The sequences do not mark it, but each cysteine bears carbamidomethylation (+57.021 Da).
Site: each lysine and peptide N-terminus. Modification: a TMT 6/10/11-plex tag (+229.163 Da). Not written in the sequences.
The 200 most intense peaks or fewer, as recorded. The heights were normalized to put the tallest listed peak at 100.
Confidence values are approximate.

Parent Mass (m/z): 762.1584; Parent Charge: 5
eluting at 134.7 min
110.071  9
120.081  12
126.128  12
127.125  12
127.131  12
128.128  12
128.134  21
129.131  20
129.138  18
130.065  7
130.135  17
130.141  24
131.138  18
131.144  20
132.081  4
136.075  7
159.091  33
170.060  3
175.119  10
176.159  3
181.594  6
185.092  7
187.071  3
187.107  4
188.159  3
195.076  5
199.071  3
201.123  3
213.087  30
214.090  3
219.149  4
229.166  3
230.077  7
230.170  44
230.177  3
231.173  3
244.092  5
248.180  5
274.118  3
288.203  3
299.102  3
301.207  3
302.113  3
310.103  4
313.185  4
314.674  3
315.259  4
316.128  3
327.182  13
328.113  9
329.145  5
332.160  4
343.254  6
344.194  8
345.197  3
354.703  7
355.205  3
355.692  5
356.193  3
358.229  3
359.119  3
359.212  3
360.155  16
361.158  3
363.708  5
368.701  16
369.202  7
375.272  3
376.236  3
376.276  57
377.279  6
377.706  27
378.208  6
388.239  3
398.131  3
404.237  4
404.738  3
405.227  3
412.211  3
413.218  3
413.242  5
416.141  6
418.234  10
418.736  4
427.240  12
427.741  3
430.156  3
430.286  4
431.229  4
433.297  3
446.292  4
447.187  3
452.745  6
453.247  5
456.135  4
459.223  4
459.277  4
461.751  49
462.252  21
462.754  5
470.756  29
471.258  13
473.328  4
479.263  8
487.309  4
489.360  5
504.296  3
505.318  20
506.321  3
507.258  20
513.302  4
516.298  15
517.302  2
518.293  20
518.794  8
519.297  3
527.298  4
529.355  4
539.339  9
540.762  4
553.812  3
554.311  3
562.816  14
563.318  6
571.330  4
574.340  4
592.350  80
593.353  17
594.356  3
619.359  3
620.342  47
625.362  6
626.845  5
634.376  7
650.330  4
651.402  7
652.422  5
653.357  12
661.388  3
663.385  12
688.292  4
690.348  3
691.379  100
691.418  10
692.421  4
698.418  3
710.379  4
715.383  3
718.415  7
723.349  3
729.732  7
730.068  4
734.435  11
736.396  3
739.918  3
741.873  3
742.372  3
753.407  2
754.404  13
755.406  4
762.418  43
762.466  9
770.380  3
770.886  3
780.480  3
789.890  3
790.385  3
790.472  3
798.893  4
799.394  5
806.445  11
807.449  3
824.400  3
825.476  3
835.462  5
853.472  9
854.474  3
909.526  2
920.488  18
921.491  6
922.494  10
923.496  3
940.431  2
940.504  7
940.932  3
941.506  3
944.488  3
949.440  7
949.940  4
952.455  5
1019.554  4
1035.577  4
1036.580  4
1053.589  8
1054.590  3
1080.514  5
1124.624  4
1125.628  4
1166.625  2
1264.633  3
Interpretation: ASAGHTVSIAQDDGGADDWETDPDFVNDVSEK (99%)
Chemical formula: C156[13C]8H246N40[15N]2O62
Error: -1.1 ppm
Share of listed intensity explained: 66%
Cleavages seen: 23 of 31
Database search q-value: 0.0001
Peaks accounted for:
592.350: y3
376.276: y1
461.751: b8-H2O^2+
230.170: cleaved tag
159.091: imm. W
213.087: internal DP
470.756: b8^2+
377.706: b6^2+
130.141: tag reporter
128.134: tag reporter
462.252: b8-H2O^2+ M+1
518.293: b9-H2O^2+
505.318: y2
131.144: tag reporter
129.131: tag reporter
129.138: tag reporter
131.138: tag reporter
920.488: y6
130.135: tag reporter
593.353: y3 M+1
368.701: b6-H2O^2+
360.155: internal PDF
516.298: b4
562.816: b10^2+
754.404: b6
327.182: b5^2+
471.258: b8^2+ M+1
653.357: b5
427.240: b7^2+
127.131: tag reporter
120.081: imm. F
128.128: tag reporter
126.128: tag reporter
127.125: tag reporter
806.445: y5
922.494: b8-H2O
418.234: b7-H2O^2+
691.418: y4
853.472: b7
328.113: internal DPD
110.071: imm. H
518.794: b9-H2O^2+ M+1
1053.589: b9
369.202: b6-H2O^2+ M+1
230.077: internal ND
949.440: b18^2+
940.504: b8
185.092: internal DP-CO
377.279: y1 M+1
378.208: b6^2+ M+1
921.491: y6 M+1
625.362: a5
416.141: internal QDDG
563.318: b10^2+ M+1
626.845: b11^2+
462.754: b8-H2O^2+ M+2
329.145: internal VND
244.092: internal QD
835.462: b7-H2O
799.394: b15^2+ M+1
313.185: internal IAQ
1124.624: b10
459.223: internal PDFV
487.309: y2-H2O
692.421: y4 M+1
459.277: b3
1019.554: y7
527.298: b9^2+
574.340: y3-H2O
755.406: b6 M+1
1035.577: b9-H2O
949.940: b18^2+ M+1
1036.580: b9-H2O M+1
418.736: b7-H2O^2+ M+1
798.893: b15^2+
688.292: internal PDFVND
1125.628: b10 M+1
187.107: internal VS
274.118: internal DW-CO
553.812: b10-H2O^2+
923.496: b8-H2O M+1
807.449: y5 M+1
201.123: internal TV
941.506: b8 M+1
741.873: b13^2+
789.890: b15-H2O^2+
854.474: b7 M+1
427.741: b7^2+ M+1
359.119: internal QDD
388.239: b2
231.173: cleaved tag M+1
302.113: internal DW
361.158: internal PDF M+1
825.476: a7
940.932: b18-H2O^2+ M+1
554.311: b10-H2O^2+ M+1
1054.590: b9 M+1
742.372: b13^2+ M+1
301.207: b1
187.071: internal AD
214.090: internal DP M+1
506.321: y2 M+1
770.380: b14^2+
736.396: b6-H2O
594.356: y3 M+2
430.156: internal AQDD
770.886: b14^2+ M+1
519.297: b9-H2O^2+ M+2
316.128: internal WE
790.385: b15-H2O^2+ M+1
1264.633: y9-NH3
517.302: b4 M+1
1166.625: y8
940.431: b18-H2O^2+
Likely co-fragmented peptide: ESYNTQQLALEQLYK/3 at m/z 762.75, with y2 539.339, y3 652.422, b4 723.349, y4 780.480, b5 824.400, y5 909.526, b6 952.455, b7 1080.514

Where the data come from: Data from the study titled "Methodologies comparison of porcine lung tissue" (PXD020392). Organism of origin: Sus scrofa domesticus. Sample details: material: lung tissue; tmt mix: control and hydrogen sulfide inhalation lung samples; fraction: fraction 4. The digestion used trypsin. The instrument was Orbitrap Fusion Lumos, and the fragmentation method was HCD.